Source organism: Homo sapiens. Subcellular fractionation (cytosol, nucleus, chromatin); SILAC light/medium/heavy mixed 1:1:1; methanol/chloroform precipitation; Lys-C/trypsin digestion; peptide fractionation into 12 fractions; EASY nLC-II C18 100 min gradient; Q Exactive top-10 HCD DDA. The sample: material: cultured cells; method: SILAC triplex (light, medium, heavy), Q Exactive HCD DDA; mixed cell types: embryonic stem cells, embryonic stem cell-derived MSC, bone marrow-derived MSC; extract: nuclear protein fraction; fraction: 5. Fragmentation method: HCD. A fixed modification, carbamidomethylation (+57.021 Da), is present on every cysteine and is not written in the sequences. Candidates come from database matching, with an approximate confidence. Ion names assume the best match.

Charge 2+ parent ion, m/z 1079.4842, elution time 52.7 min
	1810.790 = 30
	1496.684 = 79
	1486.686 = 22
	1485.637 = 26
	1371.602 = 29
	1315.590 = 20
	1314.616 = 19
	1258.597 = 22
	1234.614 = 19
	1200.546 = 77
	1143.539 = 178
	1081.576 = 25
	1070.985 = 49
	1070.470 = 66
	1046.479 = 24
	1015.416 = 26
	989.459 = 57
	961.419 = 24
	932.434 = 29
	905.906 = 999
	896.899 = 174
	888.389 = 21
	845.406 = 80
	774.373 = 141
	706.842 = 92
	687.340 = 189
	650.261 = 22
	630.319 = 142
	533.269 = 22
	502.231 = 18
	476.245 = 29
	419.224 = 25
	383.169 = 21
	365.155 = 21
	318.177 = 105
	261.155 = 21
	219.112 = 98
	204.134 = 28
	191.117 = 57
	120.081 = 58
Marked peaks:
* 905.906 = y26(2+)
* 687.340 = y9
* 1143.539 = y15
* 896.899 = y26-H2O(2+)
* 630.319 = y8
* 774.373 = y10
* 318.177 = y4
* 219.112 = b2
* 845.406 = y11
* 1200.546 = y16
* 1070.470 = parent-H2O(2+)
* 120.081 = immonium F
* 191.117 = a2
* 989.459 = y13
* 1810.790 = y26
* 1371.602 = y19
* 932.434 = y12
* 476.245 = y6
* 204.134 = y2
* 1015.416 = b14
* 419.224 = y5
* 961.419 = y27-H2O(2+)
* 1046.479 = y14
* 533.269 = y7
* 383.169 = int. PGGGGG
* 261.155 = y3
* 1314.616 = y18
* 502.231 = b5
First choice: FAEPGGGGGGGGGGPGGSASGPGGTGGGK - near certain, 99%
Modified residues: none | Chemical formula: C87H132N30O35 | Backbone bonds with an ion: 20 of 28 | Protein match: Glycogen synthase kinase-3 alpha (GSK3A, P49840) | Position in protein: 22-50 | Precursor neutral mass: 2156.954 Da | Residues whose order the peaks leave open: F1-A2, P4-G5, G28-K29